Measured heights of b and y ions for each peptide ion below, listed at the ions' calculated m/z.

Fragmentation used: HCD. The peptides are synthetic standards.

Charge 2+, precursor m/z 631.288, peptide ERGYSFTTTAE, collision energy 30
```
(148.060 87%) = y1+
(219.098 100%) = y2+
(320.145 22%) = y3+
(343.172 1%) = b3+
(370.672 5%) = b6++
(421.193 39%) = y4+
(471.719 4%) = b8++
(506.236 10%) = b4+
(522.241 6%) = y5+
(593.268 13%) = b5+
(740.336 45%) = b6+
(841.384 48%) = b7+
(942.432 40%) = b8+
(1043.479 43%) = b9+
(1114.516 20%) = b10+
```

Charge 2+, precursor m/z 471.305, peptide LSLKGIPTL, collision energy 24
```
(132.102 47%) = y1+
(201.123 18%) = b2+
(233.150 14%) = y2+
(330.202 69%) = y3+
(355.234 23%) = b7++
(405.758 21%) = b8++
(442.302 3%) = b4+
(499.324 8%) = b5+
(612.408 100%) = b6+
(628.403 7%) = y6+
(709.461 11%) = b7+
(741.487 27%) = y7+
(810.508 74%) = b8+
(828.519 26%) = y8+
```

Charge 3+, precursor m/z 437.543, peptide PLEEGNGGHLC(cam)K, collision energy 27
```
(147.113 23%) = y1+
(211.144 64%) = b2+
(279.147 22%) = y4++
(307.143 55%) = y2+
(307.658 8%) = y5++
(336.168 21%) = y6++
(340.187 21%) = b3+
(393.190 8%) = y7++
(420.228 37%) = y3+
(421.701 31%) = y8++
(446.201 21%) = b9++
(469.229 12%) = b4+
(486.222 38%) = y9++
(502.743 6%) = b10++
(526.251 8%) = b5+
(550.743 100%) = y10++
(557.286 23%) = y4+
(582.759 5%) = b11++
(607.285 86%) = y11++
(614.308 18%) = y5+
(640.294 3%) = b6+
(671.329 47%) = y6+
(785.372 10%) = y7+
(842.394 49%) = y8+
(891.396 3%) = b9+
(971.436 35%) = y9+
(1100.479 5%) = y10+
```

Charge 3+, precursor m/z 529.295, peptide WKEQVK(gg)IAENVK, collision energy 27
```
(147.113 10%) = y1+
(246.181 3%) = y2+
(280.656 1%) = y5++
(315.182 9%) = b2+
(336.179 2%) = b5++
(337.198 5%) = y6++
(360.224 9%) = y3+
(444.224 6%) = b3+
(457.248 25%) = b6++
(458.267 49%) = y7++
(489.267 23%) = y4+
(507.801 14%) = y8++
(513.790 10%) = b7++
(549.309 3%) = b8++
(560.304 99%) = y5+
(571.830 1%) = y9++
(572.283 9%) = b4+
(613.830 1%) = b9++
(636.351 15%) = y10++
(670.852 2%) = b10++
(671.351 23%) = b5+
(673.388 100%) = y6+
(700.399 47%) = y11++
(720.386 4%) = b11++
(913.489 7%) = b6+
(915.526 15%) = y7+
(1014.594 2%) = y8+
(1026.573 1%) = b7+
```

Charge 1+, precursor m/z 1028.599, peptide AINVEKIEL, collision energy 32
```
(185.128 13%) = b2+
(261.145 1%) = y2+
(299.171 100%) = b3+
(374.229 2%) = y3+
(398.240 59%) = b4+
(502.324 31%) = y4+
(527.282 40%) = b5+
(631.366 13%) = y5+
(655.377 14%) = b6+
(730.435 3%) = y6+
(768.461 77%) = b7+
(844.477 4%) = y7+
(897.504 30%) = b8+
```

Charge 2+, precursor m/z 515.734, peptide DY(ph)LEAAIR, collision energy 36
```
(175.119 48%) = y1+
(288.203 15%) = y2+
(359.064 100%) = b2+
(359.240 31%) = y3+
(430.277 84%) = y4+
(472.148 12%) = b3+
(559.320 94%) = y5+
(672.404 89%) = y6+
(915.434 6%) = y7+
```

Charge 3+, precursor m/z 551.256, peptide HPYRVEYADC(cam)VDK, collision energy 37
```
(147.113 67%) = y1+
(235.119 34%) = b2+
(261.123 2%) = y4++
(262.140 91%) = y2+
(277.645 2%) = b4++
(361.208 16%) = y3+
(391.701 7%) = b6++
(473.233 10%) = b7++
(508.751 8%) = b8++
(521.239 32%) = y4+
(554.283 2%) = b4+
(566.265 45%) = b9++
(627.793 2%) = y10++
(636.266 13%) = y5+
(646.280 9%) = b10++
(707.303 15%) = y6+
(709.324 18%) = y11++
(753.328 2%) = b12++
(757.851 100%) = y12++
(782.394 7%) = b6+
(870.366 8%) = y7+
(999.409 7%) = y8+
(1016.495 6%) = b8+
(1098.477 6%) = y9+
(1131.522 16%) = b9+
(1254.578 6%) = y10+
```

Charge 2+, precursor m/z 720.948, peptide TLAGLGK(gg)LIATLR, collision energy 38
```
(175.119 14%) = y1+
(215.139 46%) = b2+
(286.176 8%) = b3+
(288.203 7%) = y2+
(343.198 15%) = b4+
(389.251 14%) = y3+
(456.282 2%) = b5+
(460.288 42%) = y4+
(464.801 6%) = y7++
(493.311 5%) = y8++
(549.853 4%) = y9++
(573.372 37%) = y5+
(578.364 4%) = y10++
(613.883 7%) = y11++
(670.425 2%) = y12++
(686.456 54%) = y6+
(755.441 2%) = b7+
(868.525 2%) = b8+
(928.594 21%) = y7+
(985.615 100%) = y8+
(1052.646 1%) = b10+
(1098.699 18%) = y9+
(1155.721 48%) = y10+
(1226.758 54%) = y11+
```

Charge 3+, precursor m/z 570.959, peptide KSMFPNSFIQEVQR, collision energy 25
```
(175.119 10%) = y1+
(303.178 11%) = y2+
(330.177 10%) = y5++
(347.175 2%) = b3+
(353.173 2%) = b6++
(386.719 11%) = y6++
(396.689 11%) = b7++
(402.246 20%) = y3+
(460.253 2%) = y7++
(470.223 4%) = b8++
(494.243 18%) = b4+
(503.769 1%) = y8++
(526.765 3%) = b9++
(531.289 45%) = y4+
(590.795 2%) = b10++
(591.296 3%) = b5+
(609.317 9%) = y10++
(655.316 3%) = b11++
(659.347 100%) = y5+
(682.852 2%) = y11++
(705.339 8%) = b6+
(772.431 41%) = y6+
(792.371 27%) = b7+
(919.500 5%) = y7+
(939.439 43%) = b8+
(1006.532 2%) = y8+
(1052.523 10%) = b9+
(1180.582 1%) = b10+
```

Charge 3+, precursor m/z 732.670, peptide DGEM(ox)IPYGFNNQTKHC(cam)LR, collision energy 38
```
(173.056 25%) = b2+
(175.119 38%) = y1+
(288.203 12%) = y2+
(302.098 100%) = b3+
(448.234 43%) = y3+
(449.134 56%) = b4+
(528.772 6%) = y8++
(562.218 8%) = b5+
(585.293 83%) = y4+
(585.793 9%) = y9++
(687.838 25%) = y11++
(713.388 28%) = y5+
(769.370 21%) = y12++
(814.435 37%) = y6+
(817.896 38%) = y13++
(942.494 19%) = y7+
(1056.537 25%) = y8+
(1170.580 30%) = y9+
(1317.648 10%) = y10+
(1374.670 27%) = y11+
(1537.733 8%) = y12+
```

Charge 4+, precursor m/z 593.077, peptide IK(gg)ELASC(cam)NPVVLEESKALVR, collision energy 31
```
(175.119 5%) = y1+
(274.187 1%) = y2+
(335.200 5%) = b5++
(337.221 6%) = y6++
(356.229 4%) = b2+
(378.716 6%) = b6++
(387.271 2%) = y3+
(401.743 2%) = y7++
(447.270 30%) = y12+++
(458.309 7%) = y4+
(458.731 1%) = b7++
(466.264 4%) = y8++
(485.272 7%) = b3+
(515.753 3%) = b8++
(522.806 13%) = y9++
(572.340 40%) = y10++
(586.404 3%) = y5+
(591.317 2%) = y16+++
(598.356 9%) = b4+
(621.874 19%) = y11++
(669.393 20%) = b5+
(670.401 100%) = y12++
(673.436 6%) = y6+
(727.422 17%) = y13++
(732.396 2%) = b19+++
(756.425 12%) = b6+
(802.478 9%) = y7+
(807.438 4%) = y14++
(850.954 2%) = y15++
(916.456 7%) = b7+
(931.521 12%) = y8+
(1030.499 7%) = b8+
(1044.605 13%) = y9+
(1143.673 6%) = y10+
```

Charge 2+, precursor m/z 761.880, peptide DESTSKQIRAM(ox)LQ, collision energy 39
```
(147.076 44%) = y1+
(245.077 100%) = b2+
(260.160 14%) = y2+
(332.109 20%) = b3+
(433.157 2%) = b4+
(502.289 2%) = y8++
(520.189 1%) = b5+
(523.267 7%) = b9++
(545.805 1%) = y9++
(558.786 4%) = b10++
(632.304 3%) = b11++
(634.334 10%) = y5+
(639.845 2%) = y11++
(747.418 11%) = y6+
(776.342 6%) = b7+
(875.477 16%) = y7+
(889.426 2%) = b8+
(1003.572 5%) = y8+
(1045.527 2%) = b9+
(1090.604 6%) = y9+
(1116.564 1%) = b10+
(1191.651 2%) = y10+
```

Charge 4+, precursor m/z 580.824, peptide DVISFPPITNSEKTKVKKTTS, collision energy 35
```
(106.050 8%) = y1+
(215.103 31%) = b2+
(328.187 5%) = b3+
(415.219 2%) = b4+
(436.240 5%) = y4+
(446.777 2%) = y8++
(510.824 1%) = y9++
(554.653 13%) = y15+++
(562.287 2%) = b5+
(564.335 3%) = y5+
(587.004 100%) = y16+++
(636.026 2%) = y17+++
(663.404 2%) = y6+
(675.883 2%) = y12++
(705.400 1%) = b19+++
(726.407 9%) = y13++
(782.949 3%) = y14++
(831.475 21%) = y15++
(880.002 20%) = y16++
(953.536 2%) = y17++
(997.052 1%) = y18++
```

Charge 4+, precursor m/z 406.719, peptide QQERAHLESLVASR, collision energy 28
```
(167.098 2%) = y3++
(175.119 16%) = y1+
(216.632 4%) = y4++
(262.151 19%) = y2+
(333.188 100%) = y3+
(375.686 10%) = b6++
(432.257 40%) = y4+
(496.749 23%) = b8++
(540.265 55%) = b9++
(545.341 2%) = y5+
(596.807 6%) = b10++
(613.305 2%) = b5+
(632.373 5%) = y6+
(750.364 7%) = b6+
(761.415 2%) = y7+
```